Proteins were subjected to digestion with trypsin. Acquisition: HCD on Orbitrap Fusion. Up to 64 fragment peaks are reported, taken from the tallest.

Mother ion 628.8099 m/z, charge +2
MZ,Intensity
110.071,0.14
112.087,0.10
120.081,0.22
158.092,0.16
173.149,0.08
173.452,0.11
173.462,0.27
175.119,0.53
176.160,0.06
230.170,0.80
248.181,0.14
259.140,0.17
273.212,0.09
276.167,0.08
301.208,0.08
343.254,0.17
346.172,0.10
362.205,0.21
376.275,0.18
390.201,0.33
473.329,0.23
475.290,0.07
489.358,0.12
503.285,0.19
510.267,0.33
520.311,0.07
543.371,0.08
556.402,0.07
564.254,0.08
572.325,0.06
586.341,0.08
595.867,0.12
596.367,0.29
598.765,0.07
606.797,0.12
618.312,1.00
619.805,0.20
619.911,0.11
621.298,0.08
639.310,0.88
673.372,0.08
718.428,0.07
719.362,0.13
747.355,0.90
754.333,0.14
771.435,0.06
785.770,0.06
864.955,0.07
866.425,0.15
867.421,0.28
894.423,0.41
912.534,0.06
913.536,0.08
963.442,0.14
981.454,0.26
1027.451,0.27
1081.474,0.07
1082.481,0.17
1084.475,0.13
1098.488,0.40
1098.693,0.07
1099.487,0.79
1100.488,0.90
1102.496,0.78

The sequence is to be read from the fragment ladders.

The neutral mass is 1255.605 Da for the 2+ precursor at m/z 628.8099.

Series: y; read from: C-terminus; start: water plus a proton (19.018):
y1 175.119: +156.101 = R
y2 276.167: +101.048 = T
y4 510.267: +234.100 = a mass that would fit A + Y, or F + S, or H + P
y5 639.310: +129.043 = E
y6 754.333: +115.023 = D
y7 867.421: +113.088 = L/I
MH+ minus the last y ion: 389.19 = C(+57.02) with the terminal +229.16

From the N-terminus, the b series, with one proton (1.007) as its origin:
b1 390.201: +389.194 = C(+57.02) with the terminal +229.16
b2 503.285: +113.084 = L/I
b3 618.312: +115.027 = D
b4 747.355: +129.043 = E
b5 894.423: +147.068 = F
b6 981.454: +87.031 = S
Remainder from the last b ion to MH+ minus water: 257.15 = a mass that would fit R + T

The spectrum is assigned to (+229.16)-C(+57.02)IDEFSTR, calculated mass 1255.607 Da. Note that the steps do not separate L from I.

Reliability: 99%
What each peak is: {"618.312": "b(3)", "747.355": "b(4)", "639.310": "y(5)", "230.170": "whole tag", "175.119": "y(1)", "894.423": "b(5)", "510.267": "y(4)", "390.201": "b(1)", "867.421": "y(7)", "981.454": "b(6)", "120.081": "imm. F", "362.205": "a(1)", "619.805": "prec-H2O 2+", "503.285": "b(2)", "259.140": "y(2)-NH3", "158.092": "y(1)-NH3", "866.425": "a(5)", "754.333": "y(6)", "963.442": "b(6)-H2O", "719.362": "a(4)", "346.172": "y(3)-NH3", "112.087": "imm. R-NH3", "276.167": "y(2)", "621.298": "y(5)-H2O", "475.290": "a(2)"}